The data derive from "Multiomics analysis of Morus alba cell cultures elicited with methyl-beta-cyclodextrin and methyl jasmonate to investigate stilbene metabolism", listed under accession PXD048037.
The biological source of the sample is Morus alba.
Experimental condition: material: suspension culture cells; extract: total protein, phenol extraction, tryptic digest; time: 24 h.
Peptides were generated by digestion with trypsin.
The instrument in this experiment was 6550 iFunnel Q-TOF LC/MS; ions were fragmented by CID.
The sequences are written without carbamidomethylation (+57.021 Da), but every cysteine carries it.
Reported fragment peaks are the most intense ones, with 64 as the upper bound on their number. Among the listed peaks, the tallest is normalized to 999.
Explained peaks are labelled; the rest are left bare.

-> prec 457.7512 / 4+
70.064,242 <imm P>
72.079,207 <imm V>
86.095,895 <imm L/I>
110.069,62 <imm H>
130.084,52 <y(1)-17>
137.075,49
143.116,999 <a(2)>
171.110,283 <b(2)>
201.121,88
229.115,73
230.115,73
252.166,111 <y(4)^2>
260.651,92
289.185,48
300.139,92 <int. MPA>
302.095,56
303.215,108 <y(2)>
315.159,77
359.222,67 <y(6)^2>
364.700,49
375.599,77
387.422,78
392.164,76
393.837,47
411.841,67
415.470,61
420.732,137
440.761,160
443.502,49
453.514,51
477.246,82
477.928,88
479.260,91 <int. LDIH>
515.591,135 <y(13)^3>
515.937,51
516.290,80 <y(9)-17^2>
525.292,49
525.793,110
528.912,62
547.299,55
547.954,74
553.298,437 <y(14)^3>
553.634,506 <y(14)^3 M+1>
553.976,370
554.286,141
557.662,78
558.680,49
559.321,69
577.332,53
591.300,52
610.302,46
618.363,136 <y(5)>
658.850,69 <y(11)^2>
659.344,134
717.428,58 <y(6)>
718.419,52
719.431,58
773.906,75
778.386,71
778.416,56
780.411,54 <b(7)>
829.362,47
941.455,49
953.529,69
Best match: GLLDIHMPAYVDSIRK
Assignment confidence: 0.99
Formula: C82H134N22O23S
Error: +2.4 ppm
Intensity explained: 58%
Bond coverage: 8 of 15
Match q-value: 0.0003
Measured neutral mass: 1826.976 Da
Order not shown by the fragments: G1-L2, D4-I5, H6-M7, P8-Y10, S13-I14, R15-K16